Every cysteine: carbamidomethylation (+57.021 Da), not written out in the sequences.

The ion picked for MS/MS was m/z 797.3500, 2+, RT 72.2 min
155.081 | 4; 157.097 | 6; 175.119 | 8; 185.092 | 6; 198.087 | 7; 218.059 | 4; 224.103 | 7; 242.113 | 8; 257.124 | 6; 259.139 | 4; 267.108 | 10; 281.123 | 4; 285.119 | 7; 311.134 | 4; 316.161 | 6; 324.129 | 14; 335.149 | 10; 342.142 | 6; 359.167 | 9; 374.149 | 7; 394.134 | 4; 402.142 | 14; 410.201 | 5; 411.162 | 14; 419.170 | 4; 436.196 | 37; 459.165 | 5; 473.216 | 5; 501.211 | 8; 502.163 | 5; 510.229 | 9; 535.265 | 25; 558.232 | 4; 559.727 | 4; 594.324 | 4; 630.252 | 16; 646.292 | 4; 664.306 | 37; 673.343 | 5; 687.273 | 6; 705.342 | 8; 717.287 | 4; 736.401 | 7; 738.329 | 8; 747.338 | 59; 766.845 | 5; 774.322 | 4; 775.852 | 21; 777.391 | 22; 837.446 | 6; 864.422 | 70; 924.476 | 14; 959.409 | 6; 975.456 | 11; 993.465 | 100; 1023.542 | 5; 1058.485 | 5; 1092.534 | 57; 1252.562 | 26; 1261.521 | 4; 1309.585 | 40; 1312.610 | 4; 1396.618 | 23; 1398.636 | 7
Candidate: [+43.0058]-GPSGCVESLEVTCR
How sure: 99%
Formula: C62H104N20O25S2
Calculated monoisotopic mass: 1592.6923 Da
Precursor error: -4.3 ppm
Intensity explained: 76%
Cleavages seen: 13 of 13
Species: Homo sapiens
Assigned peaks:
155.081 | 4 n/a; 157.097 | 6 PS-28 internal; 175.119 | 8 y1; 185.092 | 6 PS internal; 198.087 | 7 b2; 218.059 | 4 GC internal; 224.103 | 7 PSG-18 internal; 242.113 | 8 PSG internal; 257.124 | 6 a3; 259.139 | 4 n/a; 267.108 | 10 b3-18; 281.123 | 4 n/a; 285.119 | 7 b3; 311.134 | 4 n/a; 316.161 | 6 n/a; 324.129 | 14 b4-18; 335.149 | 10 y2; 342.142 | 6 b4; 359.167 | 9 n/a; 374.149 | 7 n/a; 394.134 | 4 n/a; 402.142 | 14 PSGC internal; 410.201 | 5 n/a; 411.162 | 14 n/a; 419.170 | 4 y3-17; 436.196 | 37 y3; 459.165 | 5 n/a; 473.216 | 5 n/a; 501.211 | 8 PSGCV internal; 502.163 | 5 n/a; 510.229 | 9 n/a; 535.265 | 25 y4; 558.232 | 4 n/a; 559.727 | 4 n/a; 594.324 | 4 n/a; 630.252 | 16 PSGCVE internal; 646.292 | 4 y5-18; 664.306 | 37 y5; 673.343 | 5 n/a; 687.273 | 6 n/a; 705.342 | 8 n/a; 717.287 | 4 n/a; 736.401 | 7 n/a; 738.329 | 8 y13-18(2+); 747.338 | 59 y13(2+); 766.845 | 5 n/a; 774.322 | 4 n/a; 775.852 | 21 n/a; 777.391 | 22 y6; 837.446 | 6 n/a; 864.422 | 70 y7; 924.476 | 14 n/a; 959.409 | 6 n/a; 975.456 | 11 y8-18; 993.465 | 100 y8; 1023.542 | 5 n/a; 1058.485 | 5 n/a; 1092.534 | 57 y9; 1252.562 | 26 y10; 1261.521 | 4 n/a; 1309.585 | 40 y11; 1312.610 | 4 n/a; 1396.618 | 23 y12; 1398.636 | 7 n/a

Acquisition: Species of origin: Homo sapiens. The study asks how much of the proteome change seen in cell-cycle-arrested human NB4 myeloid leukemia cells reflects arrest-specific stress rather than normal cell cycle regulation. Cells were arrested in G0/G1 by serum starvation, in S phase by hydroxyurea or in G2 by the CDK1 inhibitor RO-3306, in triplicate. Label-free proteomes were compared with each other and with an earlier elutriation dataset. Conditions of this sample: strain: NB4; material: cells; medium: RPMI-1640; method: label-free nanoLC-MS/MS, Q Exactive, Top10 HCD. Protease: trypsin. Fragment ions were generated by HCD.